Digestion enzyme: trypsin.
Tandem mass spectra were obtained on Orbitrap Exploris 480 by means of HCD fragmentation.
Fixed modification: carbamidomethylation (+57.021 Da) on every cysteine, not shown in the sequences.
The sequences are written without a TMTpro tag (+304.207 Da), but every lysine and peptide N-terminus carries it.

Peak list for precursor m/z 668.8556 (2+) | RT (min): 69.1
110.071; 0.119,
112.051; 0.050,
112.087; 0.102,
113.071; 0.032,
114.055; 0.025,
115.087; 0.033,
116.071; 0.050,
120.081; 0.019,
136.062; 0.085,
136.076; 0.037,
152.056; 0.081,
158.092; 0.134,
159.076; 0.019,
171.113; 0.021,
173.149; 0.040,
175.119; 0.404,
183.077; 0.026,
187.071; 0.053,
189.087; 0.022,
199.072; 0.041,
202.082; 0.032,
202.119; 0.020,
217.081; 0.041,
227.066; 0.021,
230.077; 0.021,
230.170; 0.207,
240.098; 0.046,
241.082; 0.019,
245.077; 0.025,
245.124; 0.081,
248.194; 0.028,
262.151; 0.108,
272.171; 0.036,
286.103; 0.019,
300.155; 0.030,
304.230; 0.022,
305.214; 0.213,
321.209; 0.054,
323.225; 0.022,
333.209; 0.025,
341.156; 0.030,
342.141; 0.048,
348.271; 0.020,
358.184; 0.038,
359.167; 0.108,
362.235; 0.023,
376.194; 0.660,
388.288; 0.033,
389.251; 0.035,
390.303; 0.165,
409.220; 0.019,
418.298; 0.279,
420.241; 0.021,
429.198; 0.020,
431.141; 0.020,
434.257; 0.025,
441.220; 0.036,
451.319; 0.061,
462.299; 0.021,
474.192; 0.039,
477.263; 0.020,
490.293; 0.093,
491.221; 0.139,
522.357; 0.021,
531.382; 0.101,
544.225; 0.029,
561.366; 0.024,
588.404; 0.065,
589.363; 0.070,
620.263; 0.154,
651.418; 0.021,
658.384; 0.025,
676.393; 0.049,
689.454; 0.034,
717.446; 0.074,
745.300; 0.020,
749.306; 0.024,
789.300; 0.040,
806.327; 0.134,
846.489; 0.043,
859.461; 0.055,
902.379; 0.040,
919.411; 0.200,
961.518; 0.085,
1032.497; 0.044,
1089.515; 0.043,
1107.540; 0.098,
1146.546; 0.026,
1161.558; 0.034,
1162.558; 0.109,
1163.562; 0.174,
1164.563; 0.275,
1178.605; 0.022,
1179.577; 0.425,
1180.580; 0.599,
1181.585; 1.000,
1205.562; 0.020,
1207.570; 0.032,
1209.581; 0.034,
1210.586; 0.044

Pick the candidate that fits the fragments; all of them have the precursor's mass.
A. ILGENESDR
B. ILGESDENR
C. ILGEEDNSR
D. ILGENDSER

It's C: ILGEEDNSR.

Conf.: very strong
Peak identities:
- 112.09: immonium R-NH3
- 158.09: y1-NH3
- 175.12: y1
- 245.12: y2-NH3
- 262.15: y2
- 300.16: int. LGE
- 305.21: intact tag
- 358.18: y3-H2O
- 359.17: y3-NH3
- 376.19: y3
- 390.30: a1
- 418.30: b1
- 429.20: int. LGEE
- 431.14: int. GEED
- 474.19: y4-NH3
- 491.22: y4
- 531.38: b2
- 588.40: b3
- 620.26: y5
- 689.45: a4
- 717.45: b4
- 749.31: y6
- 789.30: y7-NH3
- 806.33: y7
- 846.49: b5
- 902.38: y8-NH3
- 919.41: y8
- 961.52: b6